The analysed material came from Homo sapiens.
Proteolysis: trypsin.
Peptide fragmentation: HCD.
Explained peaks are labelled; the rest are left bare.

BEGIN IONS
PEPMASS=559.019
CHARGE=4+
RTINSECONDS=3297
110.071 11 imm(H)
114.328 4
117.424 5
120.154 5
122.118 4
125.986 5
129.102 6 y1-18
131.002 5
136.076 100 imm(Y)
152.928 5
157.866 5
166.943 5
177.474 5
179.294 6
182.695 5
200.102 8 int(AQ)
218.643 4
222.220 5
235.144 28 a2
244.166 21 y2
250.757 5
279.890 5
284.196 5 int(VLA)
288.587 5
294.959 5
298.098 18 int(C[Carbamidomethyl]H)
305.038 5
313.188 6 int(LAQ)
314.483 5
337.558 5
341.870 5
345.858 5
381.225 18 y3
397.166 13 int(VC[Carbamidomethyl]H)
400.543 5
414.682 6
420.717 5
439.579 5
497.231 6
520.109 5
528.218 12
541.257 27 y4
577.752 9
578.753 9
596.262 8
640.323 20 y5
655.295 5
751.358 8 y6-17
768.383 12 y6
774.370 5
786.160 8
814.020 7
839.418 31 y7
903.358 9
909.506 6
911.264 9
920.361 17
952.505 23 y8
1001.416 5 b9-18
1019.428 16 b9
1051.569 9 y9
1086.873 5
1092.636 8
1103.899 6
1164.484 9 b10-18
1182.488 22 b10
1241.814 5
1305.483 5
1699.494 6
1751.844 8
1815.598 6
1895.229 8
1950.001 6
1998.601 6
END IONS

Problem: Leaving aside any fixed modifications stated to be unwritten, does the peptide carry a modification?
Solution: Yes. To be listed: carbamidomethylation on C8 and carbamidomethylation on C16.

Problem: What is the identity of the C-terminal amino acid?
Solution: Lysine, K.

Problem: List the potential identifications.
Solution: VYDLHGSC[Carbamidomethyl]SYVLAQVC[Carbamidomethyl]HPK
Posterior probability: 99%

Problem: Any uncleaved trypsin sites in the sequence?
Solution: None.

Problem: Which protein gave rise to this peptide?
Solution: IgGFc-binding protein (FCGBP, Q9Y6R7), residues 4871 to 4889.

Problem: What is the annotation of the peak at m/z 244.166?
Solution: You are looking at y2 at m/z 244.166, which corresponds to the last 2 residues (PK), charge 1+.

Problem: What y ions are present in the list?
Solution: y2, y3, y4, y5, y6, y7, y8 and y9.